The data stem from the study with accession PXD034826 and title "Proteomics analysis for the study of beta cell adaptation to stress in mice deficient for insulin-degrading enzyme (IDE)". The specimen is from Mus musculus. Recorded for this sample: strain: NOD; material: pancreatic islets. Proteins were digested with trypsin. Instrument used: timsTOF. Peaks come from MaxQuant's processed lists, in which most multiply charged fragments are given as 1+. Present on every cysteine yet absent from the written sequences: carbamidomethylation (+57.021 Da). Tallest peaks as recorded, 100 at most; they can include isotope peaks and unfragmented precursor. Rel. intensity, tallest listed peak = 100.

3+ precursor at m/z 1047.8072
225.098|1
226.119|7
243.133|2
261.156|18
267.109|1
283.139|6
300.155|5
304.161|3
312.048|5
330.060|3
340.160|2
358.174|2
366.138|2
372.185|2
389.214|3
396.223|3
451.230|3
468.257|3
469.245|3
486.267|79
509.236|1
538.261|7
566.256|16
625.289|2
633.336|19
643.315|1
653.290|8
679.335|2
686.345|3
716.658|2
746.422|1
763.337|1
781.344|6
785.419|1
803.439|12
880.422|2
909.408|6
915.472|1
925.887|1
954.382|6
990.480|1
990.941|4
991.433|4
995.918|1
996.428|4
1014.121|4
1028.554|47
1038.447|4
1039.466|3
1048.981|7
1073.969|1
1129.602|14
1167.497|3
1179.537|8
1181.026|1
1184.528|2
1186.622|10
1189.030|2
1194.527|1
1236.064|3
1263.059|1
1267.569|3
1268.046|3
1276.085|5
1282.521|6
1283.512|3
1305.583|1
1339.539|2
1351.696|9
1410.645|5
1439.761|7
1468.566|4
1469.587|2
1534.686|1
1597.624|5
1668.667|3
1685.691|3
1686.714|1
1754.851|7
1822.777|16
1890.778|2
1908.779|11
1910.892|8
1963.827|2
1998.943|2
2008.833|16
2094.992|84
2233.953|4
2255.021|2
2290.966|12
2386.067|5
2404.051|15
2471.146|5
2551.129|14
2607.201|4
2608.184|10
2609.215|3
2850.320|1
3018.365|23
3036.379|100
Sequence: no reliable match
Observed mass: 3140.400 Da